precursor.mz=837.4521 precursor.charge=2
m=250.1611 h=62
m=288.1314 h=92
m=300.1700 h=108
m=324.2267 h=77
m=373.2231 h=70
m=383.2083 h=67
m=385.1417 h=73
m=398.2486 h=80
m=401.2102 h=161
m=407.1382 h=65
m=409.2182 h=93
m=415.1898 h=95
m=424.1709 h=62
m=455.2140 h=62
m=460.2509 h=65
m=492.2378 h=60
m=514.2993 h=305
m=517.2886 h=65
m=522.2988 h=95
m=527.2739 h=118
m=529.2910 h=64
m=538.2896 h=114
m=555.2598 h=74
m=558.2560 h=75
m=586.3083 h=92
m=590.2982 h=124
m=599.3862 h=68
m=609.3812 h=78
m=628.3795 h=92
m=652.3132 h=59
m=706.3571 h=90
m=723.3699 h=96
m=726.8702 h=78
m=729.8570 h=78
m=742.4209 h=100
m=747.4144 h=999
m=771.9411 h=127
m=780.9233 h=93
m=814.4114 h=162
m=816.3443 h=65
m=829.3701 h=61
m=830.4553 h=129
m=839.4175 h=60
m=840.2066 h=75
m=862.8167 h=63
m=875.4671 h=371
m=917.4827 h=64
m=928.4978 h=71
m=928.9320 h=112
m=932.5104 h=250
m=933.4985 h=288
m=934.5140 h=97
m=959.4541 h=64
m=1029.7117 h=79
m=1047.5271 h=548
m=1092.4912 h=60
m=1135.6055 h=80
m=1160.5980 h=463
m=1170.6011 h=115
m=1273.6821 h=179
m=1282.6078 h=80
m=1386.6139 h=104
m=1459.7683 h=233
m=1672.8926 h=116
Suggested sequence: ITWLLN(deam)GQPIQYAR
Chance of being right: 0.99
Mods: deamidation on N6 | Theoretical neutral mass: 1672.8937 Da | Bonds covered: 9 of 13 | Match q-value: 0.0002 | From protein: Myosin light chain kinase, smooth muscle (MYLK, Q15746) | Protein positions: 545-558 | Measured neutral mass: 1672.890 Da | Order taken from the database: P9-Q11, Y12-R14
Peak annotations: 288.1314 -> int(TW), 300.1700 -> int(WL), 373.2231 -> a3, 383.2083 -> b3-H2O, 409.2182 -> y3, 514.2993 -> b4, 609.3812 -> b5-H2O, 742.4209 -> b6, 747.4144 -> y6, 780.9233 -> y13 2+, 875.4671 -> y7, 932.5104 -> y8, 1047.5271 -> y9, 1160.5980 -> y10, 1273.6821 -> y11, 1459.7683 -> y12

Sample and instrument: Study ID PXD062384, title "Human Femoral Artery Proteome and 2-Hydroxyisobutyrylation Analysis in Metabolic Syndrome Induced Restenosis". The sample under study is from Homo sapiens. Proteolysis was carried out with trypsin. The experiment used timsTOF Pro as its mass spectrometer. Fragment peaks have been charge-reduced to 1+ wherever their charge could be determined.